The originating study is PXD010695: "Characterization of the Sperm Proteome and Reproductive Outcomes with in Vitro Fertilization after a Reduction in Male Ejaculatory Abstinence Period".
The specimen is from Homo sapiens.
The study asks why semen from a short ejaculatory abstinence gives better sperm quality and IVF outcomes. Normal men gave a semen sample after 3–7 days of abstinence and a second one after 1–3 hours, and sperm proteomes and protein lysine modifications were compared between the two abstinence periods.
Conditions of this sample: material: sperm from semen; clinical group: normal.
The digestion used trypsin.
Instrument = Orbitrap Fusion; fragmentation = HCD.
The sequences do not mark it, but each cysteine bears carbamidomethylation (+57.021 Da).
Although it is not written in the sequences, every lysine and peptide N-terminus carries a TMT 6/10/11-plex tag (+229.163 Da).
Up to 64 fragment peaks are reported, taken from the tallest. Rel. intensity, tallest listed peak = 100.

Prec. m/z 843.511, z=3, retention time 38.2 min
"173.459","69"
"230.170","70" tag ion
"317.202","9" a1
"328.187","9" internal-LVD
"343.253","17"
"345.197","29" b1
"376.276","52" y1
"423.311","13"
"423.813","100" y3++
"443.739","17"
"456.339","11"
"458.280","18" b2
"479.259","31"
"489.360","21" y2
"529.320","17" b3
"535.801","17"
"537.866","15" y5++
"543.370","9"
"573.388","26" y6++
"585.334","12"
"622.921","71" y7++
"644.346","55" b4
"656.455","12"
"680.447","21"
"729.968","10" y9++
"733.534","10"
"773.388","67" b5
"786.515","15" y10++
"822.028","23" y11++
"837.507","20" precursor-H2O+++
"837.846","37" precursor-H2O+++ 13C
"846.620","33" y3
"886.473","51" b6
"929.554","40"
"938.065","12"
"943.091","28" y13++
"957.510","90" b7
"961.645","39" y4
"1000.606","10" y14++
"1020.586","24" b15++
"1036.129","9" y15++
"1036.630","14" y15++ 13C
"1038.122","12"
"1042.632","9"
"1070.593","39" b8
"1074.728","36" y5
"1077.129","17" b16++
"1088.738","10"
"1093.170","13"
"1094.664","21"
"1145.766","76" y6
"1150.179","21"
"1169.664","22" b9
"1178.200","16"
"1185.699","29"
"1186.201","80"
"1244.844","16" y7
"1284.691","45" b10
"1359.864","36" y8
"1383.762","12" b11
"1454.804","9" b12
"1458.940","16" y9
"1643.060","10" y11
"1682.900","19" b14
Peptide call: DLADELALVDVALDKLK
Probability: 99%
Alternative assignments: -
Chemical formula: C106[13C]12H201N22[15N]3O34 | Intensity explained: 72% | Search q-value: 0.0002 | Species: Homo sapiens | Neutral mass: 2527.511 Da